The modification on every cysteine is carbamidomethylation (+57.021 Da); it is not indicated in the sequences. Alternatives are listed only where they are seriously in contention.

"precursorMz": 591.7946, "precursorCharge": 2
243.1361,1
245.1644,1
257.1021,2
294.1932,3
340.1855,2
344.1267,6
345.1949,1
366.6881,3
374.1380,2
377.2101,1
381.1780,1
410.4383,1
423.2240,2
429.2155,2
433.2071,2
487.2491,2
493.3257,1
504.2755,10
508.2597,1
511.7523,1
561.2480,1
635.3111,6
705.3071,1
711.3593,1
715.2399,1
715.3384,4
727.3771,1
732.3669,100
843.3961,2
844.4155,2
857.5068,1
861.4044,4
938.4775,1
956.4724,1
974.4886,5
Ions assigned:
340.19 → internal PLE
344.13 → internal PMD
366.69 → y6++
433.21 → b4-H2O
487.25 → y4-NH3
504.28 → y4
635.31 → y5
715.34 → y6-NH3
732.37 → y6
843.40 → y7-H2O
861.40 → y7
956.47 → y8-H2O
974.49 → y8
Likeliest peptide: (pyro)-QPLEPMDITR
Certainty: 99%
Chemical formula: C51H83N13O17S
Calculated monoisotopic mass: 1181.5751 Da
Precursor mass error: -0.3 ppm
Share of listed intensity explained: 82%
Backbone bonds with an ion: 5 of 9
Source protein: Aldehyde reductase YahK (yahK, P75691)
Location: 13-22
Precursor neutral mass: 1181.575 Da
Order not fixed by the main ion series: Q1-P2, D7-R10

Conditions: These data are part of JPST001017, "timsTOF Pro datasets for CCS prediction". The sample originates from Escherichia coli. The sample: run type: fraction series; extract: tryptic digest, SCX StageTip fractionation; fraction: SCX fraction 2. Digestion enzyme: trypsin. The spectra were recorded on timsTOF Pro.